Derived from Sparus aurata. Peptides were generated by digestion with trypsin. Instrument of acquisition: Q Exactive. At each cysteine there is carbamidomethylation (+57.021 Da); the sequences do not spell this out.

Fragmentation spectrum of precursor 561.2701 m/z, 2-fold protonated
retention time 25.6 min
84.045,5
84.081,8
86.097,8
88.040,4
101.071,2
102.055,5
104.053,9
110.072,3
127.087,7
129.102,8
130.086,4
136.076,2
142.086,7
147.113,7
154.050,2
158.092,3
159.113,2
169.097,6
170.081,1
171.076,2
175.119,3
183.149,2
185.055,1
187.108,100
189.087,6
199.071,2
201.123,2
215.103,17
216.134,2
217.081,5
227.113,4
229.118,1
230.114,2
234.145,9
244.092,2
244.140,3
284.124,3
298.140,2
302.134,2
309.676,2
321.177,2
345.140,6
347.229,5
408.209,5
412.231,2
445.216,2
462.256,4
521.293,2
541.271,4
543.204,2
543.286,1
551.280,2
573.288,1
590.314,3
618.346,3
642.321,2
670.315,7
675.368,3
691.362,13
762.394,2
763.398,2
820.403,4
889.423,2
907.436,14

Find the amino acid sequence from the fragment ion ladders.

Neutral precursor mass: 1120.526 Da, from m/z 561.2701 at charge 2+.

y ladder (C-terminus first), start = water + proton (19.018):
y1 147.113: +128.095 = K
y2 234.145: +87.032 = S
y3 347.229: +113.084 = L/I
y4 462.256: +115.027 = D
y5 590.314: +128.058 = Q
y6 691.362: +101.048 = T
y7 820.403: +129.041 = E
y8 907.436: +87.033 = S
Last y -> MH+ (whole peptide): 214.10 = possibly D + V (order not shown)

Beginning at a proton (1.007), read the b ions from the N-terminus:
b2 215.103: +214.096 = possibly D + V (order not shown)
b3 302.134: +87.031 = S

What the steps support is {214.096}SETQDLSK; they leave the rest open. L = Leu or Ile.

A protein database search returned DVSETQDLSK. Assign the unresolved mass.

- DV: calculated 214.095, observed 214.096
Calculated mass 1120.525 Da; observed 1120.526 Da.

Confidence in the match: near certain
Peak assignments:
84.045: imm E-H2O
84.081: imm K-NH3
86.097: imm L/I
88.040: a1
101.071: imm Q
102.055: imm E
129.102: y1-H2O
130.086: y1-NH3
147.113: y1
187.108: a2
189.087: int. SE-CO
199.071: int. SE-H2O
201.123: int. LS
215.103: b2
216.134: y2-H2O
217.081: int. SE
229.118: int. DL
230.114: int. TQ
234.145: y2
244.092: int. QD
284.124: b3-H2O
302.134: b3
345.140: int. TQD
347.229: y3
445.216: y8-H2O 2+
462.256: y4
573.288: y5-NH3
590.314: y5
691.362: y6
820.403: y7
889.423: y8-H2O
907.436: y8